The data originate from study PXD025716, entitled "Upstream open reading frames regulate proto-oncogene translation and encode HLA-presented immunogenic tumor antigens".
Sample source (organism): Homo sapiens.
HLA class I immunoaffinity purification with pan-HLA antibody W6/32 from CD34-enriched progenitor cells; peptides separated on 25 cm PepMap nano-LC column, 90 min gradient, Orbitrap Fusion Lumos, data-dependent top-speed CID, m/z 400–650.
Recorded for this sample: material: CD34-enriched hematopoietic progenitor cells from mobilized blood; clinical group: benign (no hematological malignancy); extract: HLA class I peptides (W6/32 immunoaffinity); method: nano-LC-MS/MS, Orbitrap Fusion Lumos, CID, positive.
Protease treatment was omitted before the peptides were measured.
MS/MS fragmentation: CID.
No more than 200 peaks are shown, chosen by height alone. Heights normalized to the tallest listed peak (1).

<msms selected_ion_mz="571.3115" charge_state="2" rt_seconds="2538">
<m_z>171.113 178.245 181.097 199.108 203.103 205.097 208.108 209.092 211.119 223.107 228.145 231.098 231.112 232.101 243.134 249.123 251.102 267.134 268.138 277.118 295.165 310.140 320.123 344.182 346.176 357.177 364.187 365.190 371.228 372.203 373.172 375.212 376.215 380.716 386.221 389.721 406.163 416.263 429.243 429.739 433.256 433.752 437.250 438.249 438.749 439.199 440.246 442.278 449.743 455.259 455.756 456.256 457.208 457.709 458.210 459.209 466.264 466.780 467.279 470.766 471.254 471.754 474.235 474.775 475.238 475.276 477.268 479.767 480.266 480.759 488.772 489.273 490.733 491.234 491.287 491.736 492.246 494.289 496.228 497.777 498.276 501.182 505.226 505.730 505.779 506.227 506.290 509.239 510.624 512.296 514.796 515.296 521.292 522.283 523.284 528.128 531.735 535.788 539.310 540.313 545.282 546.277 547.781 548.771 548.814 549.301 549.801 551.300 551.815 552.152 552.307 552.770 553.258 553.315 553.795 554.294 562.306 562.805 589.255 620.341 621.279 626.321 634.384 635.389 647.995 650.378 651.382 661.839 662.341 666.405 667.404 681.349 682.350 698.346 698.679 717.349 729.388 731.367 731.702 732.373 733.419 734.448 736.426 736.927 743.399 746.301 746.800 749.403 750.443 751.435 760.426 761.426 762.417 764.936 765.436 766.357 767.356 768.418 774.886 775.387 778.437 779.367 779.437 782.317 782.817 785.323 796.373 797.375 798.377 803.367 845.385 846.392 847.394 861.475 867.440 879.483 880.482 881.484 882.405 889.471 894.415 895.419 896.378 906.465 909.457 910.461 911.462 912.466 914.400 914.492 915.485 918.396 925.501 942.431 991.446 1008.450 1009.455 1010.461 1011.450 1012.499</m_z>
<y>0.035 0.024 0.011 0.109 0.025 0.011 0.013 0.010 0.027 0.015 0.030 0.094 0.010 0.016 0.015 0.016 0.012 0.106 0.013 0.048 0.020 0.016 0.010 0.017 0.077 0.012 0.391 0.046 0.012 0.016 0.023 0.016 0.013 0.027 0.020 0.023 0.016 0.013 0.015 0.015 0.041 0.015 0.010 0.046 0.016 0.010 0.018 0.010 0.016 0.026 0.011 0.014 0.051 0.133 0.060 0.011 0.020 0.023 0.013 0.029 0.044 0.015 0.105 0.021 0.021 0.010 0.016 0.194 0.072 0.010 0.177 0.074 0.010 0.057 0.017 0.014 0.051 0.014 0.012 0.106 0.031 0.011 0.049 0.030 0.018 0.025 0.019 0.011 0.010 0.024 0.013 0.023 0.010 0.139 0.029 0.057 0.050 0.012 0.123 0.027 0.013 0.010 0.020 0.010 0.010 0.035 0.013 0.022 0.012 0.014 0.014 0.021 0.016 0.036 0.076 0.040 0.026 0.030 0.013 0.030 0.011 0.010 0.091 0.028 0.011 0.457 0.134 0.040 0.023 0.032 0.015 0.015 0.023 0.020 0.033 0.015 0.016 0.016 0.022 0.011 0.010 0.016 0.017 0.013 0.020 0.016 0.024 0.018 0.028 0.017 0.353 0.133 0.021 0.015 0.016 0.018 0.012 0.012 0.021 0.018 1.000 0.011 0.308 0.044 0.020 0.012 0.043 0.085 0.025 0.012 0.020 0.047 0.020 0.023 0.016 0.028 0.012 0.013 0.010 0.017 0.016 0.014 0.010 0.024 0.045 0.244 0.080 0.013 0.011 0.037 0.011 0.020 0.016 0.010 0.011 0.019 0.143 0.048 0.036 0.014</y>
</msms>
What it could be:
#1 ARFFKQPTF - 0.99
PTMs: none | Calculated mass: 1140.6080 Da | Mass error: +0.4 ppm | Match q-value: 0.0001 | Observed mass: 1140.608 Da
Assignments: 171.11 (int(PT-CO)); 181.10 (int(PT-H2O)); 199.11 (int(PT)); 211.12 (b2-NH3); 228.15 (b2); 249.12 (y2-H2O); 267.13 (y2); 268.14 (y2 iso1); 346.18 (y3-H2O); 364.19 (y3); 365.19 (y3 iso1); 375.21 (b3); 380.72 (b6-H2O 2+); 389.72 (b6 2+); 429.24 (b7-H2O 2+); 429.74 (b7-NH3 2+); 438.25 (b7 2+); 438.75 (b7 2+ iso1); 455.26 (int(KQPT)); 474.24 (y4-H2O); 475.24 (y4-H2O iso1); 479.77 (b8-H2O 2+); 480.27 (b8-H2O 2+ iso1); 488.77 (b8 2+); 489.27 (b8 2+ iso1); 492.25 (y4); 494.29 (a4); 522.28 (b4); 523.28 (b4 iso1); 535.79 (y8 2+); 551.30 (int(FFKQ)); 562.31 (precursor-H2O 2+); 562.81 (precursor-H2O 2+ iso1); 620.34 (y5); 650.38 (b5); 651.38 (b5 iso1); 749.40 (y6-H2O); 750.44 (a6); 760.43 (b6-H2O); 761.43 (b6-H2O iso1); 778.44 (b6); 779.44 (b6 iso1)
Probably co-isolated: TEIDEKEYI, 2+, precursor 570.28. Ions: 231.10 (b2); 295.17 (y2); 344.18 (b3); 459.21 (b4); 552.31 (y4); 681.35 (y5); 796.37 (y6); 845.39 (b7); 909.46 (y7); 1008.45 (b8)